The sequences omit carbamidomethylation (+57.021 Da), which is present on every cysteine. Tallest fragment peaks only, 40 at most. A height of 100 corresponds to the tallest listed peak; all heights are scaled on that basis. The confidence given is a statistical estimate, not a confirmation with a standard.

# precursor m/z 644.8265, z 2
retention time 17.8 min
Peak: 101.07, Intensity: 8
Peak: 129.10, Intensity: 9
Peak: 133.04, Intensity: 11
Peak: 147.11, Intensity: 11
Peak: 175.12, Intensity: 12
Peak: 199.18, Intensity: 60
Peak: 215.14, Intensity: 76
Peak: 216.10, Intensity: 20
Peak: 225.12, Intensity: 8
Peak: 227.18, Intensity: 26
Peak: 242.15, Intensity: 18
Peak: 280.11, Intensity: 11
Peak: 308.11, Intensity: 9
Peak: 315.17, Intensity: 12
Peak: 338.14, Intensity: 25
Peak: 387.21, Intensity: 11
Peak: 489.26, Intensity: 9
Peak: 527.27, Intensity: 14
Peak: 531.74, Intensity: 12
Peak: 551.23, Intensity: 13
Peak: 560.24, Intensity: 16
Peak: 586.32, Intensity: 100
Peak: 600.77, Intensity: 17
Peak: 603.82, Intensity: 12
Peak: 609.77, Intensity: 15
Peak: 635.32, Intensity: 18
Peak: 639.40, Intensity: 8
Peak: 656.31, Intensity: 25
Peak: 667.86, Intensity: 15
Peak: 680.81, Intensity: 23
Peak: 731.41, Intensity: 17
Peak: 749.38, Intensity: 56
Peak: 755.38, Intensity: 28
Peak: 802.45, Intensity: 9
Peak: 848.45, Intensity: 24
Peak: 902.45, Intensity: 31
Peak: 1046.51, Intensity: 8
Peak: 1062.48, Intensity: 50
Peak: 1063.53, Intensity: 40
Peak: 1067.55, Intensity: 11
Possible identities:
1) LICFVESAGHR: 0.99
Modifications: only the fixed ones; Chemical formula: C56H89N17O16S; Monoisotopic mass: 1287.6394 Da; Precursor mass error: -0.7 ppm; Matched intensity: 33%; Bond coverage: 6 of 10; Taxon: Vibrio cholerae; Neutral mass: 1287.638 Da; Order not fixed by the main ion series: S7-H10
Explained peaks:
a2 199.18
y9 1062.48
y8 902.45
y7 755.38
b2 227.18
y6 656.31
int. SAG 216.10
y5 527.27
y1 175.12
y9++ 531.74
b3 387.21
C(cam) immonium 133.04

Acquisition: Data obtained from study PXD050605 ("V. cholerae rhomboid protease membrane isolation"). Taxon: Vibrio cholerae O1 biovar El Tor str. N16961. Recorded for this sample: strain: N16961; material: membrane fraction; fraction: gel band 10. The proteins underwent trypsin digestion. The instrument used was Orbitrap Fusion Lumos.